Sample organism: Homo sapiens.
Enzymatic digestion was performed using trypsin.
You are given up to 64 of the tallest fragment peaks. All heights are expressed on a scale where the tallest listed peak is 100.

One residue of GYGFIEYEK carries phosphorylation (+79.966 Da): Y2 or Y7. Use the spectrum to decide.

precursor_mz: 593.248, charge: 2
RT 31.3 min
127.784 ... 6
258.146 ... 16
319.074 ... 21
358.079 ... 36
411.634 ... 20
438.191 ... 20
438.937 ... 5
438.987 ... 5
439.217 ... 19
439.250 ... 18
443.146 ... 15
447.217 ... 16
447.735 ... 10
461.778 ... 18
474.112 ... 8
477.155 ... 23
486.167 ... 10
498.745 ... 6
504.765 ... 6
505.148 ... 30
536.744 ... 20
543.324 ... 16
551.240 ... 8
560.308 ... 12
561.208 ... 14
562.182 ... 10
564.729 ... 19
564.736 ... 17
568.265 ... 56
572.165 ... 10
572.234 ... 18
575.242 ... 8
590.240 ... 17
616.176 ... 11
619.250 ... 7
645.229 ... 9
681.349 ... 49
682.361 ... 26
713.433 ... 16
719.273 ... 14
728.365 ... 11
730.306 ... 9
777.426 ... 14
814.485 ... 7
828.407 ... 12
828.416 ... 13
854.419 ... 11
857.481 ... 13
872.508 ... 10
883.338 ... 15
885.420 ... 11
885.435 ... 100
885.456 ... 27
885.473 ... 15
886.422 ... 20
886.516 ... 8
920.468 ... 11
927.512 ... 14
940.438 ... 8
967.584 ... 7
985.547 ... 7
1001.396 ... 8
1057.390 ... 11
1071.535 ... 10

When tested against y4 at 568.265, y5 at 681.349 and y7 at 885.435, the placement at Y2 holds and the placement at Y7 does not. The modification is placed on Y2, which gives GY[Phospho]GFIEYEK.

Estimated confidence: 0.99
Explained peaks: 439.22 -> y3 | 568.27 -> y4 | 681.35 -> y5 | 828.42 -> y6 | 885.44 -> y7 | 564.74 -> y8²⁺ | 358.08 -> b3 | 505.15 -> b4 | 258.15 -> y2-H2O | 551.24 -> y4-NH3 | 477.16 -> a4 | 561.21 -> internal Y[Phospho]GFI